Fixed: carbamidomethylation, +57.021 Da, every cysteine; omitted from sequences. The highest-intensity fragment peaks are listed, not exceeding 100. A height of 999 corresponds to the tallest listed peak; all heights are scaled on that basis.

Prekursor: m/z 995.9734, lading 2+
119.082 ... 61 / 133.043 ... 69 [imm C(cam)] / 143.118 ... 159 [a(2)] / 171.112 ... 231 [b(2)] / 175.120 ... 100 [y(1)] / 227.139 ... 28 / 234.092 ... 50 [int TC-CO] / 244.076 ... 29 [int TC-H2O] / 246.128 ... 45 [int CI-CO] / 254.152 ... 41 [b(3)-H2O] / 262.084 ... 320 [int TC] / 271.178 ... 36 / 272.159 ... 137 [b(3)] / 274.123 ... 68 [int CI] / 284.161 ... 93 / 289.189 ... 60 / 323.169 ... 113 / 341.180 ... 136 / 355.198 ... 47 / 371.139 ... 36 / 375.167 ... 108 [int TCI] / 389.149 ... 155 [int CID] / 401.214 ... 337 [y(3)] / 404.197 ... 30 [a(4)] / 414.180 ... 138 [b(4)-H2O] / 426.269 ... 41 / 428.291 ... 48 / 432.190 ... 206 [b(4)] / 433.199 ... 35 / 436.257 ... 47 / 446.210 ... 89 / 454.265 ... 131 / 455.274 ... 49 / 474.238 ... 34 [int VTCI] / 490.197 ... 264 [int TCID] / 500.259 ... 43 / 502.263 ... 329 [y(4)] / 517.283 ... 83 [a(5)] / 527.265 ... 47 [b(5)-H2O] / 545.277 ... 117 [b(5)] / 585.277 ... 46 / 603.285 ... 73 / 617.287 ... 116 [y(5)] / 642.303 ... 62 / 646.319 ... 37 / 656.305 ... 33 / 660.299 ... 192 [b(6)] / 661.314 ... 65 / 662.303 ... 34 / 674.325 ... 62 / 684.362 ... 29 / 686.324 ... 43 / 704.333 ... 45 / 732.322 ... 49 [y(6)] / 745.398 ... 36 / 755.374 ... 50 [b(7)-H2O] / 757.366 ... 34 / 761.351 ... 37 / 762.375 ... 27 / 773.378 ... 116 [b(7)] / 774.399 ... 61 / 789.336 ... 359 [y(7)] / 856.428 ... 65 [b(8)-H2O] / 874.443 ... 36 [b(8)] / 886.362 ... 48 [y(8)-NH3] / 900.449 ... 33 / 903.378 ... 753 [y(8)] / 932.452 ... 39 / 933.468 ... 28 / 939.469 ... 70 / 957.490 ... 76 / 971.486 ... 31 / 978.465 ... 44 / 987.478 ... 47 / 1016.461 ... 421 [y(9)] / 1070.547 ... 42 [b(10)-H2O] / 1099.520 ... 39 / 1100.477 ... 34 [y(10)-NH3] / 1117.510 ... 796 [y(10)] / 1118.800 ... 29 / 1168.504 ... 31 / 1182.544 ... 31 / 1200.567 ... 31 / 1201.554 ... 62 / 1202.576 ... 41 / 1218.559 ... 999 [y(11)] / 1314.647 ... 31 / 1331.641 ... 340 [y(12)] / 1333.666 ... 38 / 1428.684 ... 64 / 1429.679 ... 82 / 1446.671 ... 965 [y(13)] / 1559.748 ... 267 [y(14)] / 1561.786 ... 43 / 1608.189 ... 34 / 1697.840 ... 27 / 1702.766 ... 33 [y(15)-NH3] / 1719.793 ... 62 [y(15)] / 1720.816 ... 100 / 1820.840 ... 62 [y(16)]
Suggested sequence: AVTCIDLTTLNGDDTPER, probability 0.99
Elemental formula: C81H135N23O33S
Share of listed intensity explained: 76%
Bonds covered: 15 of 17
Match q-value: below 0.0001
Order not fixed by the main ion series: A1-V2, P16-E17

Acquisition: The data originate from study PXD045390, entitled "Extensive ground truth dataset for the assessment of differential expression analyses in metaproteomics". Proteins were proteolysed with trypsin. Run on Orbitrap Exploris 480, fragmented with HCD.